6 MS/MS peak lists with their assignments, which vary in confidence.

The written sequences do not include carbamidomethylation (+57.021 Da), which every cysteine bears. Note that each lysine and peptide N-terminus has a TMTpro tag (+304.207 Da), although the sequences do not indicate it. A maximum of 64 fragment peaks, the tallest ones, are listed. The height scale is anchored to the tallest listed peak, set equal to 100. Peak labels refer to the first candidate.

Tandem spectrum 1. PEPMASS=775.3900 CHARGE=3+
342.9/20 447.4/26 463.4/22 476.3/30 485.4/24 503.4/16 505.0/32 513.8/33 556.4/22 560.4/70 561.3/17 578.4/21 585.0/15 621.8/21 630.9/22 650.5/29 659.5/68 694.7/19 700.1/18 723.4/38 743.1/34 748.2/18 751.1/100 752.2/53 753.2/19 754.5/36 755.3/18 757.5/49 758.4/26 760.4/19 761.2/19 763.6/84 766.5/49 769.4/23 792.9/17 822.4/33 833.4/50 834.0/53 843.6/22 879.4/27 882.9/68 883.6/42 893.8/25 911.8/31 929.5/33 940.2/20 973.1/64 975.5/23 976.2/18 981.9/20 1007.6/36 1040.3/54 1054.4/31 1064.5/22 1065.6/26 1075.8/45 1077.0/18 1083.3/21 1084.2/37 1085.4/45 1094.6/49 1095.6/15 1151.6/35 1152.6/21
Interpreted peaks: none
Top hit: no peptide assigned
Precursor neutral mass: 2323.148 Da

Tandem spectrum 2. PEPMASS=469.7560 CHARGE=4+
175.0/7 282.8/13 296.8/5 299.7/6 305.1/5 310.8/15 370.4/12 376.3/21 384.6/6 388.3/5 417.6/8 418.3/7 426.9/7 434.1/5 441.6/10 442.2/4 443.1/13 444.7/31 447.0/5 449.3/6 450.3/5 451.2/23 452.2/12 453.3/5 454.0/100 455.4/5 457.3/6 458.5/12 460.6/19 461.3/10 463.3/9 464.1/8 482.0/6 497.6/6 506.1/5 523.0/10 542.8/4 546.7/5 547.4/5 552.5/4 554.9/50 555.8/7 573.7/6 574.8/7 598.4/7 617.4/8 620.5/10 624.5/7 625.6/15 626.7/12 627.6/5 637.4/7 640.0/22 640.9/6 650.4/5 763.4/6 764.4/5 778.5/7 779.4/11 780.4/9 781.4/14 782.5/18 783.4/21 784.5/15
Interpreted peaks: none
Top hit: not identified
Precursor neutral mass: 1874.995 Da

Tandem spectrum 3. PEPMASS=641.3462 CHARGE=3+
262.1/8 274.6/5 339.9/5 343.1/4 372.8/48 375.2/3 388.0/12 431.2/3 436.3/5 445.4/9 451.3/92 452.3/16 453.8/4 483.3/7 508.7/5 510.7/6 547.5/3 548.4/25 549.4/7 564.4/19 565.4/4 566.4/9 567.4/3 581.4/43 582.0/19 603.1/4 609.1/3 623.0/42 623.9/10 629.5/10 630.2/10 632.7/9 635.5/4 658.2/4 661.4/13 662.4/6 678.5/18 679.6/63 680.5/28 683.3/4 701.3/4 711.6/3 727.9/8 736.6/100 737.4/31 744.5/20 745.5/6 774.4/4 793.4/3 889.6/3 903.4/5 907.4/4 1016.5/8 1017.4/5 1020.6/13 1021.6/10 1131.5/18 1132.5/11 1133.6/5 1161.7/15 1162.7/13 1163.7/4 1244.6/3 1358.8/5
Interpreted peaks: 451.3 y1; 564.4 y2; 889.6 y5; 445.4 y5++; 1358.8 b9; 736.6 b10++; 547.5 y2-NH3; 661.4 y3-H2O; 774.4 y4-H2O; 679.6 y3 or b9++; 565.4 y2 13C
Top hit: M(ox)HSLDEPLDLK, 0.70
Precursor neutral mass: 1921.017 Da

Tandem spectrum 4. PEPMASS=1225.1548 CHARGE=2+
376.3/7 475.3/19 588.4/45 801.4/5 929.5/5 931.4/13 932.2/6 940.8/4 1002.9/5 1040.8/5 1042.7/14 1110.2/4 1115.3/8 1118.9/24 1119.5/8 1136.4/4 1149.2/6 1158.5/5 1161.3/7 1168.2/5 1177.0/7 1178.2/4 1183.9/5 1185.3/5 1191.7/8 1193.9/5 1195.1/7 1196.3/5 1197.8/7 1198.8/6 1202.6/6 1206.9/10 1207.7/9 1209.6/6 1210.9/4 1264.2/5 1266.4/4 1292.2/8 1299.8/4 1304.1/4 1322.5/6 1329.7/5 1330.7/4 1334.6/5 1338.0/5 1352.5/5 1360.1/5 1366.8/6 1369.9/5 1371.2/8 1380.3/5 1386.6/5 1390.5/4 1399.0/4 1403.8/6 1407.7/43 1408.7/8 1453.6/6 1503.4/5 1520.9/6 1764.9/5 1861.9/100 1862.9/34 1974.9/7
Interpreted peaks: 1407.7 y12; 1764.9 y15; 1861.9 y16; 931.4 y16++; 1974.9 y17; 376.3 b1; 475.3 b2; 588.4 b3; 929.5 b6; 1042.7 b7; 1408.7 y12 13C; 1862.9 y16 13C
Top hit: AVIPPFLPPSSFELWSSDR, 0.90
Modified residues: only the fixed ones
Backbone bonds with an ion: 6 of 18
Precursor neutral mass: 2448.295 Da

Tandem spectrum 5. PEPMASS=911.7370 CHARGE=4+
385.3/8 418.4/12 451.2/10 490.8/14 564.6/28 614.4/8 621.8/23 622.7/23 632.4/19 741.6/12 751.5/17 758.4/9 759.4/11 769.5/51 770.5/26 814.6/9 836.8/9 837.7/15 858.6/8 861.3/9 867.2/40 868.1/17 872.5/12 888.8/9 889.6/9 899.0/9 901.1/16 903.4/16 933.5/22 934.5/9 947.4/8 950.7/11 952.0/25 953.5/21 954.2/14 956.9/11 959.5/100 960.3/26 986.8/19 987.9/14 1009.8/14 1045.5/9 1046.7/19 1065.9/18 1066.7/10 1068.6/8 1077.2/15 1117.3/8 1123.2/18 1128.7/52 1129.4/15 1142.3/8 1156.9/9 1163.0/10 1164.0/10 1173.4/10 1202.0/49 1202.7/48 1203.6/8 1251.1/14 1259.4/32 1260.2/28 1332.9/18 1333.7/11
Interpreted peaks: none
Top hit: no peptide assigned
Precursor neutral mass: 3642.919 Da

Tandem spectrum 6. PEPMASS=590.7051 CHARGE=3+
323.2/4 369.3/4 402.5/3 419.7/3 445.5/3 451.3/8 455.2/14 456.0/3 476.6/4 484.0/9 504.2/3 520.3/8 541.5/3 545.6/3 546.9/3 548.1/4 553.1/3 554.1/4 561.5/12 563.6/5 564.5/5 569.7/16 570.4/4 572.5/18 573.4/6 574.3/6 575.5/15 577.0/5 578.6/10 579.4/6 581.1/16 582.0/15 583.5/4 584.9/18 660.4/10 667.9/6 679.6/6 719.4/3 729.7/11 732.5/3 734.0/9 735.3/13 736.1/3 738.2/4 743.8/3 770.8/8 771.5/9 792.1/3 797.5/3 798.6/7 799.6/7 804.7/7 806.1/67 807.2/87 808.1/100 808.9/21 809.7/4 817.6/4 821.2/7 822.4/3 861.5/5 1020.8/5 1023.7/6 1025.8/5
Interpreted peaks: 451.3 y1; 861.5 y5; 455.2 b3++; 484.0 b4++; 660.4 b7++; 561.5 y2-H2O; 584.9 prec-H2O+++
Top hit: KTAGPQQK, 0.75
Precursor neutral mass: 1769.093 Da

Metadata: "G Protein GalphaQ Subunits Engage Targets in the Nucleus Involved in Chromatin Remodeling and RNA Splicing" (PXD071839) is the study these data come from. The sample analysed here came from Homo sapiens. Proximity labeling screen to identify signaling partners of the G protein alpha subunit Galphaq in HEK293A cells using TurboID fused to wild-type or constitutively active (Q209L) Galphaq, with a plasma membrane-targeted TurboID-CaaX as a non-specific control, each in triplicate. Biotinylated proteins were captured by streptavidin and quantified by TMT10plex multiplexed LC-MS/MS. Conditions of this sample: strain: HEK293A; material: cells; extract: streptavidin pulldown of biotinylated proteins; multiplexed conditions: Galphaq(Q209L)-TurboID, Galphaq(wild type)-TurboID, TurboID-CaaX control. Digestion of the proteins employed trypsin. MS/MS on Orbitrap Fusion, fragmentation by CID. Expect fragment mass errors of up to 0.5 m/z.